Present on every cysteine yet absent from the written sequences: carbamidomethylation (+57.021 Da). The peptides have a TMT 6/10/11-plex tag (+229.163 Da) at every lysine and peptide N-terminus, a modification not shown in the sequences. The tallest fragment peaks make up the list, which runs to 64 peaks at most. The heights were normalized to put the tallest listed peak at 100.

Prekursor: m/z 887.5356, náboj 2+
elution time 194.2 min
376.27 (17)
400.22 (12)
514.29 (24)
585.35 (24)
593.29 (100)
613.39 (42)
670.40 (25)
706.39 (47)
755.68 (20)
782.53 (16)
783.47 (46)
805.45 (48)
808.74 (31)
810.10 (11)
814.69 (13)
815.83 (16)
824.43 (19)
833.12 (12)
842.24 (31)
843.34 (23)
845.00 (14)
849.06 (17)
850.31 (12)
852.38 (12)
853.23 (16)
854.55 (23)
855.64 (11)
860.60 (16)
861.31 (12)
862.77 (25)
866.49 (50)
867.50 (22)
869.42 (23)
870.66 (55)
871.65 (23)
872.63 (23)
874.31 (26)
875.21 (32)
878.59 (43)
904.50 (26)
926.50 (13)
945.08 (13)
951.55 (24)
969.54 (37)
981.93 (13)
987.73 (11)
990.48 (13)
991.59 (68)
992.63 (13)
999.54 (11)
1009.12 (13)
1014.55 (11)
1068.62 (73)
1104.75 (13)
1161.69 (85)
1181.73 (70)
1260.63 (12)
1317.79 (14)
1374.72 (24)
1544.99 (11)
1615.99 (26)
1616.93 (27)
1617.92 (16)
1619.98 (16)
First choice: GLGGVGLSVVIGCK
Confidence in the match: 99%
Formula: C73[13C]8H142N18[15N]2O21S
Theoretical neutral mass: 1773.0588 Da
Mass error: -1.2 ppm
Explained intensity: 53%
Cleavages seen: 11 of 13
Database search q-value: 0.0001
Measured neutral mass: 1773.057 Da
Order taken from the database: G1-L2, G12-C13
Ions assigned: y1 +K 376.27 | y3 +GC 593.29 | y4 +I 706.39 | y5 +V 805.45 | y6 +V 904.50 | y7 +S 991.59 | y8 +L 1104.75 | y9 +G 1161.69 | y10 +V 1260.63 | y11 +G 1317.79 | y12 +G 1374.72 | b2 +GL 400.22 | b4 +GG 514.29 | b5 +V 613.39 | b6 +G 670.40 | b7 +L 783.47 | b9 +SV 969.54 | b10 +V 1068.62 | b11 +I 1181.73 | b9-H2O 951.55 | a5 585.35 | prec-H2O++ 878.59 | y7 13C 992.63

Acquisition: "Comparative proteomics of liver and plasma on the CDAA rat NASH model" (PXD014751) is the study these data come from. The sample was sourced from Rattus norvegicus. The sample: strain: Han Wistar (RjHan:WI); time: 12 weeks on diet; diet: CDAA and CSAA animals mixed in one TMT plex. Protein cleavage by trypsin. The instrument in this experiment was Orbitrap Fusion Lumos; ions were fragmented by CID. MS2 resolution: low (0.5 m/z tolerance).